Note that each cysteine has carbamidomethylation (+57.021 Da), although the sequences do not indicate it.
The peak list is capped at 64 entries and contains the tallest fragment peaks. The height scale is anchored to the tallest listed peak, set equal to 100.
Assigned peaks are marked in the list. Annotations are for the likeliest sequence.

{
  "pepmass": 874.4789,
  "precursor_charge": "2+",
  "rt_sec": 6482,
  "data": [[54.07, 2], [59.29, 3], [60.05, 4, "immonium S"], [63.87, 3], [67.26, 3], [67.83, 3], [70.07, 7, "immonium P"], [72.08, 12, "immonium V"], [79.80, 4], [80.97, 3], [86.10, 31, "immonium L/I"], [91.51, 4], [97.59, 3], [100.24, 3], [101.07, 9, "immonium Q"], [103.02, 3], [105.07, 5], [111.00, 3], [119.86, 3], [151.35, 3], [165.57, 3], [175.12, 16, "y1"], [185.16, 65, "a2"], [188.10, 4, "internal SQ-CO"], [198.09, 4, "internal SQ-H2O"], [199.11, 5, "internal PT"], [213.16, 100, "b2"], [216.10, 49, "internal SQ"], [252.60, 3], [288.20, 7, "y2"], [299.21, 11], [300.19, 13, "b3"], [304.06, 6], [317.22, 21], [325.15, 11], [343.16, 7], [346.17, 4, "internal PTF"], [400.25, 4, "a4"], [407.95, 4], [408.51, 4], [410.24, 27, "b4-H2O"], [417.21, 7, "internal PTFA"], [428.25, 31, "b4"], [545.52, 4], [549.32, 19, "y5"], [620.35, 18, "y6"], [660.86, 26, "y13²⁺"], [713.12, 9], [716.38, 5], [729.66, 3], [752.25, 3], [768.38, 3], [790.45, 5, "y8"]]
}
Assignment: LVSQPTFANGLAGGFLR
How sure: 99%
Also possible: none
Molecular formula: C80H126N22O22 | Monoisotopic mass: 1746.9417 Da | Mass error: +0.9 ppm | Share of listed intensity explained: 76% | Bond coverage: 8 of 16 | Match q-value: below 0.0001 | Protein match: Solute carrier family 25 (Mitochondrial phosphate transporter), member 3 (CNAG_06377, J9W358) | Taxon: Cryptococcus neoformans | Neutral mass: 1746.943 Da

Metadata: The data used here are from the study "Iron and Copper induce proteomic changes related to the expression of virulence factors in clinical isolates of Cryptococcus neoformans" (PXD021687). Taxonomy: Cryptococcus neoformans VNI. Experimental condition: strain: clinical isolate 2807 (VNI); material: cytoplasmic protein extract of yeast cells; medium: minimal medium. Peptides were generated by digestion with trypsin. The experiment used Q Exactive HF as its mass spectrometer.